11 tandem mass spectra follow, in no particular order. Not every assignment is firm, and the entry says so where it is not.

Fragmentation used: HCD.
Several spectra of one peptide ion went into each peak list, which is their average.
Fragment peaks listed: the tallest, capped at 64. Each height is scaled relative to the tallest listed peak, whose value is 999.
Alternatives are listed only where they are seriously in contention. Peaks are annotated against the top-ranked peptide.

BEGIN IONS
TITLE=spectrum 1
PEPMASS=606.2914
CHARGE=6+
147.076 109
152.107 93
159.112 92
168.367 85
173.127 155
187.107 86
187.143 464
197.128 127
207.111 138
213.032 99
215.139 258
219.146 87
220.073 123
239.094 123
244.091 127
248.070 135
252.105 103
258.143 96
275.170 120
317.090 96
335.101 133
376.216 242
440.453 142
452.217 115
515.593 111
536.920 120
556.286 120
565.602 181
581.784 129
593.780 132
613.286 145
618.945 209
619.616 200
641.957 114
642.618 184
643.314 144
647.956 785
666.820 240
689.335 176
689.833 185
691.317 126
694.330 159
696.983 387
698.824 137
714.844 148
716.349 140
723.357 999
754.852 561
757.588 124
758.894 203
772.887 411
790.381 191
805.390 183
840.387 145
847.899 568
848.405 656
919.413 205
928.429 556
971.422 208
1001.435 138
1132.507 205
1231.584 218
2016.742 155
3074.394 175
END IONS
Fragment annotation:
mz,ion
159.112,internal SV-CO
187.107,internal SV
187.143,a(2)
197.128,b(2)-H2O
215.139,b(2)
220.073,internal SC(cam)-CO
248.070,internal SC(cam)
252.105,internal HN
258.143,y(2)-NH3
275.170,y(2)
317.090,internal SC(cam)S-H2O
335.101,internal SC(cam)S
376.216,y(3)
515.593,b(13)^3
556.286,y(9)^2
565.602,y(14)^3
618.945,y(15)^3
643.314,b(6)-NH3
647.956,y(16)^3
689.335,y(11)^2
689.833,y(11)^2 13C
696.983,y(17)^3
714.844,b(12)-NH3^2
723.357,b(12)^2
754.852,y(12)^2
772.887,b(13)^2
790.381,y(6)
847.899,y(14)^2
848.405,y(14)^2 13C
919.413,y(15)-NH3^2
971.422,y(16)^2
Interpretation: LTVDK(ox)SRW(ox)QQGNVFSC(cam)SVMHEALHNHYTQK (prob. 0.90)

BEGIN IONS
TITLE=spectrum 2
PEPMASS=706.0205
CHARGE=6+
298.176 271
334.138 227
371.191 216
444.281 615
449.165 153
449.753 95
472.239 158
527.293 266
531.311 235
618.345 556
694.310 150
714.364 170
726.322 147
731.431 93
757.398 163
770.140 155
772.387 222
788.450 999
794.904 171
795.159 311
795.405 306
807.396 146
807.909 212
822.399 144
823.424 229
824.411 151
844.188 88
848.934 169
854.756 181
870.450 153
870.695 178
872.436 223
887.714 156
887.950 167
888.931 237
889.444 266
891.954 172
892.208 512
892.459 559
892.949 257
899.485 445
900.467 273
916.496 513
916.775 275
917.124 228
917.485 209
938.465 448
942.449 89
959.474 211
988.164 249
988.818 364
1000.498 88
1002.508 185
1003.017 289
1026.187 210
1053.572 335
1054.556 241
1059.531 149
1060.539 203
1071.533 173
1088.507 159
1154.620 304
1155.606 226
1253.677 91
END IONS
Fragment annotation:
mz,ion
298.176,internal PVT
371.191,internal SSPV
444.281,y(4)
449.165,b(4)-H2O
449.753,y(9)-H2O^2
527.293,y(10)^2
531.311,y(5)
618.345,y(6)
714.364,y(19)^3
731.431,y(7)
788.450,y(8)
807.396,y(15)^2
807.909,y(15)^2 13C
888.931,y(16)^2
889.444,y(16)^2 13C
899.485,y(9)-NH3
916.496,y(9)
917.485,y(9) 13C
938.465,y(17)^2
988.164,y(26)^3
1002.508,y(18)^2
1003.017,y(18)^2 13C
1053.572,y(10)
1059.531,y(28)^3
1154.620,y(11)
1155.606,y(11) 13C
1253.677,y(12)
Interpretation: DSTYSLSSTLTLSKADYEKHKVYAC(cam)EVTHQGLSSPVTK (prob. 0.90)

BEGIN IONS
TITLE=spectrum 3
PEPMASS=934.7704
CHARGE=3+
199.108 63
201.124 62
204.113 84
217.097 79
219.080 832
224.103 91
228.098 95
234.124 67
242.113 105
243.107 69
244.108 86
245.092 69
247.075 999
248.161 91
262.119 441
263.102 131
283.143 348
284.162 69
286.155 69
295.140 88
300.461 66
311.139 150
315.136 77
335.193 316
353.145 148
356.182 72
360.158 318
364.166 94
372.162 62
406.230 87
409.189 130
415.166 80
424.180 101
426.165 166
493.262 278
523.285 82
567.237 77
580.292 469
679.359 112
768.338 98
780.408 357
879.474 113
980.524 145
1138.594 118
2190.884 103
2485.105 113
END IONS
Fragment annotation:
mz,ion
201.124,internal TV
219.080,a(2)
234.124,internal FN-CO
244.108,internal WG
247.075,b(2)
248.161,y(2)
262.119,internal FN
263.102,internal FD
283.143,internal FY-CO
286.155,internal VW
311.139,internal FY
335.193,y(3)
360.158,b(3)
406.230,y(4)
409.189,internal FNF
426.165,internal YFD
493.262,y(5)
580.292,y(6)
679.359,y(7)
768.338,b(6)
780.408,y(8)
879.474,y(9)
980.524,y(10)
1138.594,y(12)
Interpretation: DMIFNFYFDVWGQ(deam)GTTVTVSSASTK (prob. 0.95)

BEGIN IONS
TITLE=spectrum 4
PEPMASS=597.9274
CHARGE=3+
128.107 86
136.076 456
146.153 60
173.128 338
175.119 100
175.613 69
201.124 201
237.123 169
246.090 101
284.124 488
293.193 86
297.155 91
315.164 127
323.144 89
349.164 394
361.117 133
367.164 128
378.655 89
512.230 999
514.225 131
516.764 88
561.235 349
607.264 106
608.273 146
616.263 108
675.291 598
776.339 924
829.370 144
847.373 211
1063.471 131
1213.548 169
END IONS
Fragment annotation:
mz,ion
136.076,immonium Y
173.128,a(2)
175.119,y(1)
201.124,b(2)
246.090,internal NM
284.124,internal DPA
297.155,b(3)-H2O
315.164,b(3)
349.164,y(3)
361.117,internal NMD
512.230,y(4)
561.235,b(5)
607.264,y(11)-H2O^2
616.263,y(11)^2
675.291,y(5)
776.339,y(6)
829.370,y(7)-H2O
847.373,y(7)
1063.471,y(9)
1213.548,y(11)-H2O
Interpretation: VTNMDPADTATYYCAR (prob. 0.99)

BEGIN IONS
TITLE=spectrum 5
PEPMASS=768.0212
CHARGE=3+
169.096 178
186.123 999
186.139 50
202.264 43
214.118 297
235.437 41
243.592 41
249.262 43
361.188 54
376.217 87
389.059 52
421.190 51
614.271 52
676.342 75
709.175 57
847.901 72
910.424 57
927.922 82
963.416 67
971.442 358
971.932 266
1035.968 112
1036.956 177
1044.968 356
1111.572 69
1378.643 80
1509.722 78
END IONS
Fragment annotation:
mz,ion
186.123,a(2)
214.118,b(2)
361.188,b(3)
376.217,y(3)
676.342,y(5)
847.901,y(14)^2
910.424,y(7)-NH3
927.922,y(15)^2
971.442,y(16)^2
971.932,y(16)^2 13C
1035.968,y(17)-H2O^2
1044.968,y(17)^2
1111.572,y(9)
Interpretation: NVFSC(cam)SVMHEALHNHYTQK (prob. 0.90)

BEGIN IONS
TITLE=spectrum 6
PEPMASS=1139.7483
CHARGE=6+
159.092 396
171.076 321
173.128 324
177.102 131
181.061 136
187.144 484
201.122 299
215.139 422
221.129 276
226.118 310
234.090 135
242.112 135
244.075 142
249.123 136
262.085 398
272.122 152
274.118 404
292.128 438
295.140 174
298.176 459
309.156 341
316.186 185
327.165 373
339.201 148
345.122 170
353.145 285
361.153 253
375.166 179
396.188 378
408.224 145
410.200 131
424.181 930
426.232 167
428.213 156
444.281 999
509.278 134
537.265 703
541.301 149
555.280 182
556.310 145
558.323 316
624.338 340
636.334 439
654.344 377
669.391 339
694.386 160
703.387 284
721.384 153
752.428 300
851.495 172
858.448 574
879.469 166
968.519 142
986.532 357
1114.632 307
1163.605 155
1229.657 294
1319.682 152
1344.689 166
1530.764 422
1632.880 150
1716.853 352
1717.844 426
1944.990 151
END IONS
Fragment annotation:
mz,ion
159.092,immonium W
173.128,internal SL-CO
187.144,internal TL-CO
201.122,internal SL
215.139,internal TL
221.129,internal TF-CO
226.118,internal QP
234.090,internal TC(cam)-CO
242.112,internal SGP
244.075,internal TC(cam)-H2O
249.123,internal TF
262.085,internal TC(cam)
274.118,internal FSG-H2O
292.128,internal FSG
298.176,internal PSL
309.156,internal PTQ-H2O
316.186,internal TLT
327.165,internal PTQ
339.201,internal GPAL
353.145,b(4)-H2O
375.166,internal LTC(cam)
424.181,b(5)-H2O
428.213,internal PTQT
444.281,y(4)
509.278,internal DKKH
537.265,b(6)-H2O
541.301,y(5)-NH3
555.280,b(6)
558.323,y(5)
636.334,b(7)-H2O
654.344,b(7)
703.387,y(6)-H2O
721.384,y(6)
858.448,y(7)
968.519,y(8)-H2O
986.532,y(8)
1114.632,y(9)
1229.657,y(10)
1344.689,y(11)
1530.764,y(12)
1716.853,y(13)
1717.844,y(13) 13C
1944.990,y(15)
Interpretation: ESGPALVKPTQTLTLTC(cam)TFSGFSLSTAGM(ox)SVGWIRQPPGKALEWLADIWWDDKKHYNPSLK (prob. 0.25); ESGPALVKPTQTLTLTC(cam)TFSGFSLSTAGMSVGW(ox)IRQPPGKALEWLADIWWDDKKHYNPSLK (prob. 0.10); ESGPALVKPTQTLTLTC(cam)TFSGFSLSTAGMSVGWIRQPPGKALEW(ox)LADIWWDDKKHYNPSLK (prob. 0.10)
Positional isomers that this scan does not fully resolve.

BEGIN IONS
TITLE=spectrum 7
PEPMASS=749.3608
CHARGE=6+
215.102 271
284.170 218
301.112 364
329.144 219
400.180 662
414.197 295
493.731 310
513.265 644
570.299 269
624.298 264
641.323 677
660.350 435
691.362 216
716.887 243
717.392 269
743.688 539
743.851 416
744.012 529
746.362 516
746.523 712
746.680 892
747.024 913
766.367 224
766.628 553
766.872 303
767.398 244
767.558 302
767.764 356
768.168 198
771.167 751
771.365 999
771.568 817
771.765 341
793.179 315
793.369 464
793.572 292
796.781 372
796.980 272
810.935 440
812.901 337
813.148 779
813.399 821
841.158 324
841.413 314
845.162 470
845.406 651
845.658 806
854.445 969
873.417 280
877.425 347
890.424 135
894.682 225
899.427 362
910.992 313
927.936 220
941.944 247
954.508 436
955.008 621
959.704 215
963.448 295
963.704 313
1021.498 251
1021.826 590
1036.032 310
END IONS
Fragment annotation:
mz,ion
215.102,b(2)
284.170,y(2)
301.112,internal DNA
329.144,b(3)
400.180,b(4)
414.197,internal DNAL
513.265,b(5)
624.298,b(6)-NH3
641.323,b(6)
660.350,y(11)^2
716.887,y(12)^2
717.392,y(12)^2 13C
746.362,precursor-H2O^6
746.523,precursor-NH3^6
746.680,precursor-NH3^6 13C
810.935,y(14)^2
854.445,y(15)^2
873.417,y(7)-NH3
890.424,y(7)
899.427,b(9)
910.992,y(16)^2
954.508,y(17)^2
955.008,y(17)^2 13C
1021.498,y(27)^3
1021.826,y(27)^3 13C
1036.032,y(18)^2
Interpretation: VDNALQSGNSQESVTEQDSKDSTYSLSSTLTLSKADYEKHK (prob. 0.90)

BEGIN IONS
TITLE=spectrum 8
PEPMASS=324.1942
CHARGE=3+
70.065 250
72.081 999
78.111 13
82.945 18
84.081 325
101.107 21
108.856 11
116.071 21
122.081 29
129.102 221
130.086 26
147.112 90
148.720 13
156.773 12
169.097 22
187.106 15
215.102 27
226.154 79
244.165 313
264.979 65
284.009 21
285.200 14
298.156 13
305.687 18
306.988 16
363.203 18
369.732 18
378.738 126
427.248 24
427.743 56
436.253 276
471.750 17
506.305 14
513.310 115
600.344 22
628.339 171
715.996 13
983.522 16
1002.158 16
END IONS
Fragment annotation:
mz,ion
70.065,immonium P
72.081,immonium V
84.081,immonium K-NH3
101.107,immonium K
129.102,y(1)-H2O
130.086,y(1)-NH3
147.112,y(1)
187.106,y(3)^2
215.102,b(2)
226.154,y(2)-H2O
244.165,y(2)
285.200,internal KR
305.687,y(5)-H2O^2
369.732,y(6)-H2O^2
378.738,y(6)^2
427.248,y(7)-H2O^2
427.743,y(7)-NH3^2
436.253,y(7)^2
513.310,internal KRVE
Interpretation: VDKRVEPK (prob. 0.99)

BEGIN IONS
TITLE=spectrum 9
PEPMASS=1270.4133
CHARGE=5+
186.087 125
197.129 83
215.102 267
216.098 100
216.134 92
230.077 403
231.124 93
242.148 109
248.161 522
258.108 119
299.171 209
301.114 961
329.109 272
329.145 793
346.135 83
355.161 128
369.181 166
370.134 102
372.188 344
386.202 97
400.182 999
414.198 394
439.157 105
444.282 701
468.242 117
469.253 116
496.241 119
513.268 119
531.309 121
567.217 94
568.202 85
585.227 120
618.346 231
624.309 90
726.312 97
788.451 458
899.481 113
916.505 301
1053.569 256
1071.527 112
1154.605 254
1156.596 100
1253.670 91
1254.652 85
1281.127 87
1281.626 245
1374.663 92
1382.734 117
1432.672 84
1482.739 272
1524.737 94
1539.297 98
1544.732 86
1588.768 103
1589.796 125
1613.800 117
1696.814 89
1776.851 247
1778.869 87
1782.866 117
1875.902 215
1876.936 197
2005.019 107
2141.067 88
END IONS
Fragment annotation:
mz,ion
186.087,internal NA
197.129,internal PV
215.102,b(2)
216.098,internal QS
216.134,internal SK
230.077,internal DN
242.148,internal LQ
248.161,y(2)
258.108,internal QE
299.171,internal NAL
301.114,internal DNA
329.145,b(3)
346.135,internal SGNS
372.188,a(4)
386.202,internal LQSG
400.182,b(4)
414.198,internal DNAL
444.282,y(4)
496.241,b(5)-NH3
513.268,b(5)
531.309,y(5)
618.346,y(6)
624.309,b(6)-NH3
788.451,y(8)
899.481,y(9)-NH3
916.505,y(9)
1053.569,y(10)
1154.605,y(11)
1253.670,y(12)
1281.127,y(22)^2
1281.626,y(22)^2 13C
1382.734,y(13)
1482.739,y(40)^3
1524.737,b(42)^3
1588.768,y(28)^2
1613.800,y(15)
1776.851,y(16)
1782.866,y(32)^2
1875.902,y(17)
1876.936,y(17) 13C
2141.067,y(19)
Interpretation: VDNALQSGNSQESVTEQDSKDSTYSLSSTLTLSKADYEKHKVYAC(cam)EVTHQGLSSPVTK (prob. 0.90)

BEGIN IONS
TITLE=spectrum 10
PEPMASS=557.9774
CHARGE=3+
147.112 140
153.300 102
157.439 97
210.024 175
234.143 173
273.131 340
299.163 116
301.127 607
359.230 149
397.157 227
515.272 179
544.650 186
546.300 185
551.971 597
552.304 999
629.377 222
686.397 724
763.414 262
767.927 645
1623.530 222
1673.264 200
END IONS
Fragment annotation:
mz,ion
147.112,y(1)
234.143,y(2)
273.131,a(2)
301.127,b(2)
359.230,y(6)^2
397.157,b(3)-H2O
551.971,precursor-H2O^3
552.304,precursor-NH3^3
629.377,y(11)^2
686.397,y(12)^2
763.414,b(13)^2
767.927,y(13)^2
Interpretation: HYNPSLKDRLTISK (prob. 0.90)

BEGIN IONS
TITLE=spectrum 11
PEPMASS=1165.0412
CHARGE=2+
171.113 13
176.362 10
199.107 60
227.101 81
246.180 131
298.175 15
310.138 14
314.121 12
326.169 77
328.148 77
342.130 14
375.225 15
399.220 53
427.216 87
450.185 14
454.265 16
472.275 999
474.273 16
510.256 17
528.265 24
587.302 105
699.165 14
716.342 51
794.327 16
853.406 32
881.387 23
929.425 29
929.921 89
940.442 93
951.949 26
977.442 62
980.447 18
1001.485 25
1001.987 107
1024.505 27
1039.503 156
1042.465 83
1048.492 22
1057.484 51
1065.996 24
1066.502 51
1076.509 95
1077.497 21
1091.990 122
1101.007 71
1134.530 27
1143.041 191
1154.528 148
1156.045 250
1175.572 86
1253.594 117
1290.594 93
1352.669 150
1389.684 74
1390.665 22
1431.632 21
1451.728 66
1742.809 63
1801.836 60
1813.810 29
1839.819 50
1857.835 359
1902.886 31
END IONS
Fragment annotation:
mz,ion
171.113,a(2)
199.107,b(2)
310.138,b(3)-H2O
328.148,b(3)
427.216,b(4)
510.256,b(5)-H2O
528.265,b(5)
951.949,y(15)^2
1001.485,y(16)^2
1001.987,b(18)-H2O^2
1057.484,y(17)-NH3^2
1065.996,y(17)^2
1066.502,y(17)^2 13C
1156.045,precursor-H2O^2
1451.728,b(13)
1801.836,y(14)
1902.886,y(15)
Interpretation: TPEVTC(cam)VVVDVS(fo)HEDPEVK(hex) (prob. 0.90)